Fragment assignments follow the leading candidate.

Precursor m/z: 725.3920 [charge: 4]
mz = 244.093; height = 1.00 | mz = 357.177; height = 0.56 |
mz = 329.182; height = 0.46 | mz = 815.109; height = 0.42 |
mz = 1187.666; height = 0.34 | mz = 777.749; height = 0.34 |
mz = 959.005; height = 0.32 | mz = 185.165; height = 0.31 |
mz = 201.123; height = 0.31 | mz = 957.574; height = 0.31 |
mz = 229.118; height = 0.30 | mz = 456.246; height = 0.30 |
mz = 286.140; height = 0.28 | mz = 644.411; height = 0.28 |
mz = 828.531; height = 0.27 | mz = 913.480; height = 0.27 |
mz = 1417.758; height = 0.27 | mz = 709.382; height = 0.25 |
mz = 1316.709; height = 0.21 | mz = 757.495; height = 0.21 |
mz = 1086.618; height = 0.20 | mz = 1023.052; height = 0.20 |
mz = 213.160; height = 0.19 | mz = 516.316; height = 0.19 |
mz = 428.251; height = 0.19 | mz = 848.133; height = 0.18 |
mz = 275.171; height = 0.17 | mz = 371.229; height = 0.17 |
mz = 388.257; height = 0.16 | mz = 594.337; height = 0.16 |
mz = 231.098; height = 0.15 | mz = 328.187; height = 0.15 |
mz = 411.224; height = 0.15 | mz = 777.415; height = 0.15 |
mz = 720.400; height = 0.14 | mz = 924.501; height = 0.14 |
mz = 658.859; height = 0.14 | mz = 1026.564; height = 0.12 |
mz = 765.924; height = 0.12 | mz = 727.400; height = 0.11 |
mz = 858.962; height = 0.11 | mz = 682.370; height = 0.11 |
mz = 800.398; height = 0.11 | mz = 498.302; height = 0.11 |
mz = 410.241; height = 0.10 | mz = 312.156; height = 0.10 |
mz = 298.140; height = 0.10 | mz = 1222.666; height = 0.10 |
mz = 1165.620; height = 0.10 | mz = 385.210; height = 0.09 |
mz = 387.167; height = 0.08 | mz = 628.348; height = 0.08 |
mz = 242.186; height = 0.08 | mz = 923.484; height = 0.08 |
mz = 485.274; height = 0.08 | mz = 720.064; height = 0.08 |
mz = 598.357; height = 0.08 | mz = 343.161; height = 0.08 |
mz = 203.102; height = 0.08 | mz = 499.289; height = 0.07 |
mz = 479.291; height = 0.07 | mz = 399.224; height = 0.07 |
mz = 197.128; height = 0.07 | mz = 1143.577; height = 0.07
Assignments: 275.171 y3 +GAK, 388.257 y4 +L, 516.316 y5 +Q, 644.411 y6 +K, 757.495 y7 +L, 828.531 y8 +A, 957.574 y9 +E, 479.291 y9++, 1086.618 y10 +E, 1187.666 y11 +T, 594.337 y11++, 1316.709 y12 +E, 658.859 y12++, 1417.758 y13 +T, 709.382 y13++, 765.924 y14++ +L, 858.962 y15++ +W, 923.484 y16++ +E, 959.005 y17++ +A, 1023.052 y18++ +K, 682.370 y18+++, 720.064 y19+++ +I, 1165.620 y21++ +GD, 777.415 y21+++, 815.109 y22+++ +I, 848.133 y23+++ +V, 244.093 b3 +GAD, 357.177 b4 +L, 456.246 b5 +V, 201.123 y2-NH3, 371.229 y4-NH3, 499.289 y5-NH3, 329.182 a4, 428.251 a5, 185.165 LV-CO internal, 203.102 TE-CO internal, 213.160 LV internal, 229.118 DL internal, 231.098 TE internal, 242.186 IK internal, 286.140 IGD internal, 328.187 DLV internal, 385.210 VIGD internal, 387.167 AEW internal, 399.224 ADLV internal, 720.400 y19+++ isotope, 777.749 y21+++ isotope
Peptide call: GADLVIGDIKAEWLTETEEALKQLGAK
Probability: 0.99
Molecular formula: C129H212N32O43 | Matched intensity: 85% | Cleavages seen: 21 of 26 | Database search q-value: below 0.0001 | Organism: Chlorobaculum tepidum | Residues whose order the peaks leave open: G1-D3, G7-D8, G25-K27

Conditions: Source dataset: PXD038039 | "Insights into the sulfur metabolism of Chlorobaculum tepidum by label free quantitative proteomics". Derived from Chlorobaculum tepidum TLS. Conditions of this sample: material: whole cell lysate; time: 40 hours post incubation. Protease used: trypsin. Ions fragmented via HCD.